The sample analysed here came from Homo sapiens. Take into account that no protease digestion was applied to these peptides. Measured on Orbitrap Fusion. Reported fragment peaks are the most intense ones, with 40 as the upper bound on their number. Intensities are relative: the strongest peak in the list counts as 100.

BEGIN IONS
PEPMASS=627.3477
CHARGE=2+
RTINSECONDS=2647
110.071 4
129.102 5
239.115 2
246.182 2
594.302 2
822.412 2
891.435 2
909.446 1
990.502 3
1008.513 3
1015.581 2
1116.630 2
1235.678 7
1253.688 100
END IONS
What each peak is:
1253.69 → precursor
110.07 → H immonium
990.50 → b9-H2O
1008.51 → b9
239.12 → b2
1015.58 → y9
594.30 → b5
891.44 → b8-H2O
246.18 → y2
1116.63 → y10
822.41 → b7
909.45 → b8
Call: HTLNQIDSVKV (0.99)
Molecular formula: C54H92N16O18 | Theoretical neutral mass: 1252.6776 Da | Precursor error: +2.6 ppm | Share of listed intensity explained: 91% | Protein: Alpha-2-HS-glycoprotein (AHSG, P12763) | Position in protein: 58-68 | Measured neutral mass: 1252.681 Da